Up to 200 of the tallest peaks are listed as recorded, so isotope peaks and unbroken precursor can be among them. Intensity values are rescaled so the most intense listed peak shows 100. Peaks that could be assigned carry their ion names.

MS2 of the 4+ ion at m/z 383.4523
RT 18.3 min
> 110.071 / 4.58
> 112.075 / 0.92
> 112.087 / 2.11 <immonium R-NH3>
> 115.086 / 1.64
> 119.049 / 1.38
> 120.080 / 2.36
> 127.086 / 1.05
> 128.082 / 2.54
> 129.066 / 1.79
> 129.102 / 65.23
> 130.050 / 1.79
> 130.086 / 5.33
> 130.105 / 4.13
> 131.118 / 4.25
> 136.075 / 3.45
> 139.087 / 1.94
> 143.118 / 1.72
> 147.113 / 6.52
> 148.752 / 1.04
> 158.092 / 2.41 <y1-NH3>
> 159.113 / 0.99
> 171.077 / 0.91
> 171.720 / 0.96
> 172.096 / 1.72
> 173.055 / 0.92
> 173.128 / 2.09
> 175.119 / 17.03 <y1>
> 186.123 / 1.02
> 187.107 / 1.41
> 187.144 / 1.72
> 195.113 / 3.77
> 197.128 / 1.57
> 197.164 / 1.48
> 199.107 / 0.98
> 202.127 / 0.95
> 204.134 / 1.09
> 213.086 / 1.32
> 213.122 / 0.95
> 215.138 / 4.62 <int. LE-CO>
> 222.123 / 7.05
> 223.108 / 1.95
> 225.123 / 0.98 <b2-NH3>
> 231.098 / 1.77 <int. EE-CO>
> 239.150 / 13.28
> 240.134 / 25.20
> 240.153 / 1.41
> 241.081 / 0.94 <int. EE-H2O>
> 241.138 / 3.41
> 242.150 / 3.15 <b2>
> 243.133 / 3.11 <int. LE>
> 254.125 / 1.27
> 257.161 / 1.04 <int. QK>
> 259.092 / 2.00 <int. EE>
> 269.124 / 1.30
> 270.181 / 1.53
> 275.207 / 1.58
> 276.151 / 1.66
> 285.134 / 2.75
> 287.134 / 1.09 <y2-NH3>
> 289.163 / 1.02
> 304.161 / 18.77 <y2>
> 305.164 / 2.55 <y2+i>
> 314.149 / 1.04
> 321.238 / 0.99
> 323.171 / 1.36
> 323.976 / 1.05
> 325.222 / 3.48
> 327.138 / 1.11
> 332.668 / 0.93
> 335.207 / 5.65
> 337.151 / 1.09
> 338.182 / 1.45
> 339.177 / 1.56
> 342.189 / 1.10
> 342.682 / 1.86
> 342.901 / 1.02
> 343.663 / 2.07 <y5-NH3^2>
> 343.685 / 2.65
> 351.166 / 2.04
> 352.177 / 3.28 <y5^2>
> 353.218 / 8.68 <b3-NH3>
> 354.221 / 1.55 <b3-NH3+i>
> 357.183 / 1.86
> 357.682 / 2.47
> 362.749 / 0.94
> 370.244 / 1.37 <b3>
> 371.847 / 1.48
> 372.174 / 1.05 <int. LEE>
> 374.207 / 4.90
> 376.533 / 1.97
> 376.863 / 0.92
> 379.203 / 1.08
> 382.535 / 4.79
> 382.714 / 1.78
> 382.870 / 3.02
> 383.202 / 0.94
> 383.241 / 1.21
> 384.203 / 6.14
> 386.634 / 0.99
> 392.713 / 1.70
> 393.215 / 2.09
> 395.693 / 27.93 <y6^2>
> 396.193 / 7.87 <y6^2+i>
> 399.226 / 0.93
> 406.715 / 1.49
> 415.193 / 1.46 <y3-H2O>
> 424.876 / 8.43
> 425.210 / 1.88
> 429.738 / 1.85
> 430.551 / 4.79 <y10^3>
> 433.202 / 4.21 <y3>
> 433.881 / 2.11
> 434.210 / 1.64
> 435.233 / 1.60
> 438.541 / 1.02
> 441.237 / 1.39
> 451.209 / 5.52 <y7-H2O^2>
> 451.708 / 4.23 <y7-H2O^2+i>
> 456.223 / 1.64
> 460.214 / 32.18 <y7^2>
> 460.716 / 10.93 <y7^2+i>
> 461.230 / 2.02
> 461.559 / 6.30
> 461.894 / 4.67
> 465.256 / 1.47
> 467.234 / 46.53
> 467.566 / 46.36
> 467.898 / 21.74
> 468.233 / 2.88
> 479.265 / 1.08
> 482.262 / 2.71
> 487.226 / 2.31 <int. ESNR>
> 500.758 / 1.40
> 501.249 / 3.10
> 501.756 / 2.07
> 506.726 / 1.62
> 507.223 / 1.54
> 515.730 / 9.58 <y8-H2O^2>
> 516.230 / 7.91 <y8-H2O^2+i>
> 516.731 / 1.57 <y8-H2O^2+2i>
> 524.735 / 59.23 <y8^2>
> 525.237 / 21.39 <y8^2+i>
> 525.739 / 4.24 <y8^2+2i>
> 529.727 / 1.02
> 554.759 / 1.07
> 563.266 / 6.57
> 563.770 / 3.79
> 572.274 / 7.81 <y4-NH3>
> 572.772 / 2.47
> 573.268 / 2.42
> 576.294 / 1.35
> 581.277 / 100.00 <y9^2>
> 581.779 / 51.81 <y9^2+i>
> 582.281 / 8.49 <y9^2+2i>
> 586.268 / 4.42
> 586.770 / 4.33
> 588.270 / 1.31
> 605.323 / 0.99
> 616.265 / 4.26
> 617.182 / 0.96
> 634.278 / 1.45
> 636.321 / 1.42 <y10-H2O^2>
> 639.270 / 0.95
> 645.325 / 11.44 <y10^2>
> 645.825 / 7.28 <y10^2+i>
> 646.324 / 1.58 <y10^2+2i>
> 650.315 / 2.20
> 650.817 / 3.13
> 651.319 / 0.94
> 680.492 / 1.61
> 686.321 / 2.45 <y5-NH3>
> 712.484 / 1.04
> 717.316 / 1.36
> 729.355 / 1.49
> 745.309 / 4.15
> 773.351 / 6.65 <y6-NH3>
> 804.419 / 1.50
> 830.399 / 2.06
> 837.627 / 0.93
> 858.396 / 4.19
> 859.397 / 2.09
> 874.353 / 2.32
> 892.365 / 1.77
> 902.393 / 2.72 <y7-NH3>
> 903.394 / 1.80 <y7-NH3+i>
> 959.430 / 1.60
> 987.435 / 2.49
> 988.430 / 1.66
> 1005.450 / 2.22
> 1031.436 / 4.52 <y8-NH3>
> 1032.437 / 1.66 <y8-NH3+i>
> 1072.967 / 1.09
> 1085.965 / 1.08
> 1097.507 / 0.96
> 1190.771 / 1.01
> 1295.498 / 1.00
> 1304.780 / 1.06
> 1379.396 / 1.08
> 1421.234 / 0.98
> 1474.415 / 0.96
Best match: LQKLEESNREER
How sure: 99%
Error: +0.2 ppm
Residues whose order the peaks leave open: L1-Q2, N8-R9

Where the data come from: Sample origin: Homo sapiens. Conditions of this sample: clinical group: histologically normal; time: adult; material: frontal cortex; extract: basic reversed-phase peptide fractionation; method: basic reversed-phase fractionation, LTQ Orbitrap Elite; fraction: 06. Proteolysis: trypsin. Dissociation method: HCD.